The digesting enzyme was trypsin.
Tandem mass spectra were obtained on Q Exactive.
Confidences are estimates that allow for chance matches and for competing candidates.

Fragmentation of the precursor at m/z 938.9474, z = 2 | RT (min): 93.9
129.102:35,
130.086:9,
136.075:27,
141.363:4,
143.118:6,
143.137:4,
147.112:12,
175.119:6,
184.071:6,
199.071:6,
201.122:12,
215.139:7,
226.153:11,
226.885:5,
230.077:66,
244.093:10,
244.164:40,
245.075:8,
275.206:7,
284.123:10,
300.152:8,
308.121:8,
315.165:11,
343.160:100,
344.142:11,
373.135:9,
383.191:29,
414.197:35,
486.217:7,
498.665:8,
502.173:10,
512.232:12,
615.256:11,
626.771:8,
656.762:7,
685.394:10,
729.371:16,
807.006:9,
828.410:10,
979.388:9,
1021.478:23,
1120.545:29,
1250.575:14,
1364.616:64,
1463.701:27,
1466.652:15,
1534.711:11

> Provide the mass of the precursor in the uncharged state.
(m/z − 1.00728) × 2 = 1875.880 Da.

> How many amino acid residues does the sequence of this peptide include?
16 residues long.

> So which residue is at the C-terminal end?
K (lysine).

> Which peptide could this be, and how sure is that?
NDLAVDEVYENEEIPK
Match confidence: confident, 99%

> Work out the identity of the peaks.
m/z 343.160: b3
m/z 230.077: b2
m/z 1364.616: y11
m/z 244.164: y2
m/z 414.197: b4
m/z 129.102: y1-H2O
m/z 1120.545: y9
m/z 1463.701: y12
m/z 136.075: imm Y
m/z 1021.478: y8
m/z 729.371: y6
m/z 147.112: y1
m/z 1534.711: y13
m/z 226.153: y2-H2O
m/z 315.165: a3
m/z 344.142: internal VDE
m/z 244.093: internal EN
m/z 502.173: internal ENEE
m/z 373.135: internal ENE
m/z 130.086: y1-NH3
m/z 245.075: internal DE
m/z 300.152: internal DLA
m/z 486.217: internal NEEI

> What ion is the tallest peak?
Identity of m/z 343.160: b3 - the first 3 residues (NDL), charge 1+.